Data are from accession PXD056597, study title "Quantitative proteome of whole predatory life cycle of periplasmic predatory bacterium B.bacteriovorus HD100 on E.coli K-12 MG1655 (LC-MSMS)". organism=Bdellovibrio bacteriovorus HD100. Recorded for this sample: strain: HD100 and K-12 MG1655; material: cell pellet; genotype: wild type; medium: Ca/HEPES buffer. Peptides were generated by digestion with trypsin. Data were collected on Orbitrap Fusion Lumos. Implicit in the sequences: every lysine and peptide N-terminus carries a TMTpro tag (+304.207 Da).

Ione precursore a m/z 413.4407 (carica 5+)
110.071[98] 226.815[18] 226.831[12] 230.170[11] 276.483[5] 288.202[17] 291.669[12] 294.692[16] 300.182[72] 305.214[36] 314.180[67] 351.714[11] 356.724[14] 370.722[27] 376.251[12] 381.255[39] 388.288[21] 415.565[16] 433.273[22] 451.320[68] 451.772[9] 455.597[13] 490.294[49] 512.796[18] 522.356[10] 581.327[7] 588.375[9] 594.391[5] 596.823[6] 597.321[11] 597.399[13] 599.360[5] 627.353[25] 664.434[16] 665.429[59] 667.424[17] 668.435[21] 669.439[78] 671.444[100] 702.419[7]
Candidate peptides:
* QGHLIGNHTVNHK, probability 99%
Modifications: only the fixed ones
Chemical formula: C78[13C]14H149N25[15N]4O24
Precursor error: -0.5 ppm
Matched intensity: 46%
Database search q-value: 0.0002
From protein: Polysaccharide deacetylase-related protein (Bd0073, Q6MRK5)
Location: 81-93
Organism: Bdellovibrio bacteriovorus
Order not shown by the fragments: I5-N7, T9-V10
Fragment annotation:
imm H 110.071
y2²⁺ 294.692
intact tag 305.214
b3²⁺ 314.180
y3²⁺ 351.714
b4²⁺ 370.722
b1 433.273
y1 451.320
y5²⁺ 451.772
b2 490.294
b7²⁺ 512.796
b8²⁺ 581.327
y2 588.375
y8-H2O²⁺ 596.823
y8-NH3²⁺ 597.321
a3 599.360
b3 627.353
y3 702.419